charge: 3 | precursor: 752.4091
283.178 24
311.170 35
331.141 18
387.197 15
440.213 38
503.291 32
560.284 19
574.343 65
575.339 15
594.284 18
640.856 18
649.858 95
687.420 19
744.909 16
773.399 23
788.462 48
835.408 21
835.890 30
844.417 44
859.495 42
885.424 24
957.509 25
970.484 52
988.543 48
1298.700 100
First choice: VVESVMQAIPGGVEATLANTLR
Reliability: 90%
Precursor mass error: +2.8 ppm
Matched intensity: 64%
Species: Myxococcus xanthus
Precursor neutral mass: 2254.205 Da
Assignments: {"PGGV internal": 311.17, "PGGVE internal": 440.21, "y_4": 503.29, "y_13-H2O(2+)": 640.86, "y_13(2+)": 649.86, "y_6": 687.42, "b_7": 773.40, "y_7": 788.46, "b_8": 844.42, "y_8": 859.50, "b_9": 957.51, "y_9": 988.54, "y_13": 1298.70}

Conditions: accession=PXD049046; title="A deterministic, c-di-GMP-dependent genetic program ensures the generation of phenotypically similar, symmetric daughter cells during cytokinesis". The sample was obtained from Myxococcus xanthus. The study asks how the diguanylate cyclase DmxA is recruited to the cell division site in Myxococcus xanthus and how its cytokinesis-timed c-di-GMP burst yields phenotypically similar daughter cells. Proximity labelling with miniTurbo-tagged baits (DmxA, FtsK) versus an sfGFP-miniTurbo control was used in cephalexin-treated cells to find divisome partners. Recorded for this sample: material: cells; treatment: biotin 100 µM and cephalexin 35 µg/ml; time: 4 h; medium: 1% CTT liquid medium; extract: streptavidin enrichment of biotinylated proteins, on-bead tryptic digest. Proteolysis: trypsin. Fragmentation by HCD; spectra measured on Orbitrap Exploris 480.